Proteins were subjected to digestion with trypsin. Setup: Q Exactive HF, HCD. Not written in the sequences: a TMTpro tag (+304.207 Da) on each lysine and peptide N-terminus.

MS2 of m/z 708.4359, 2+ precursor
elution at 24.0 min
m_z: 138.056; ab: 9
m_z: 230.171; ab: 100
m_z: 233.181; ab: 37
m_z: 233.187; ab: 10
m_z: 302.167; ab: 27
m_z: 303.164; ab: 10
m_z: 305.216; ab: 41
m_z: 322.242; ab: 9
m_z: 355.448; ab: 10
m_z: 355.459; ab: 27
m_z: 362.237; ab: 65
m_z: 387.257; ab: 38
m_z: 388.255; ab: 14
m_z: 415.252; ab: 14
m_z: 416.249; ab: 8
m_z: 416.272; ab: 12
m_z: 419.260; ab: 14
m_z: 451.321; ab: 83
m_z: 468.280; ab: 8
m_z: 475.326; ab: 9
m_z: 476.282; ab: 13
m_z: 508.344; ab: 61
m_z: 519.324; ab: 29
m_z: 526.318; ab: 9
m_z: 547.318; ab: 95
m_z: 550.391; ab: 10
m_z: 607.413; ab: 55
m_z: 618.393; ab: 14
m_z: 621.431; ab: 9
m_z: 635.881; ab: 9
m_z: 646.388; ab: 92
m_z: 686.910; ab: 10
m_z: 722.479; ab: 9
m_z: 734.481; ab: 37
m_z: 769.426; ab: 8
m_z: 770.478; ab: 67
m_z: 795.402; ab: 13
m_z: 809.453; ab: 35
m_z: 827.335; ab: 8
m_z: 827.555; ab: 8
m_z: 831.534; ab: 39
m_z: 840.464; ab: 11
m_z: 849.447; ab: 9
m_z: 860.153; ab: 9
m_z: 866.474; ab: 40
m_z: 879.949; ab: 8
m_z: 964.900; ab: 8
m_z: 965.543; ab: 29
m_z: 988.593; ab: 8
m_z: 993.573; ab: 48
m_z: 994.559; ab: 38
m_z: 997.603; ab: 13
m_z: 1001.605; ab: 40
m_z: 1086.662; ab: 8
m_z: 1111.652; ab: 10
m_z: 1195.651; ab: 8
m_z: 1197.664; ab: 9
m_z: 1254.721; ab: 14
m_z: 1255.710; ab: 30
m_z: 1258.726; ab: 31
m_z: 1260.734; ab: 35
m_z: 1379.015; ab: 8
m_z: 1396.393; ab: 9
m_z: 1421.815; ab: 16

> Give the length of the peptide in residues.
8 residues.

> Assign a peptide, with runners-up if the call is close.
NGAVYGVK [almost certain]

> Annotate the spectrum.
451.32 (y1), 550.39 (y2), 607.41 (y3), 770.48 (y4), 997.60 (y7), 419.26 (b1), 476.28 (b2), 547.32 (b3), 646.39 (b4), 809.45 (b5), 866.47 (b6), 965.54 (b7), 849.45 (b6-17), 519.32 (a3), 618.39 (a4), 305.22 (whole tag)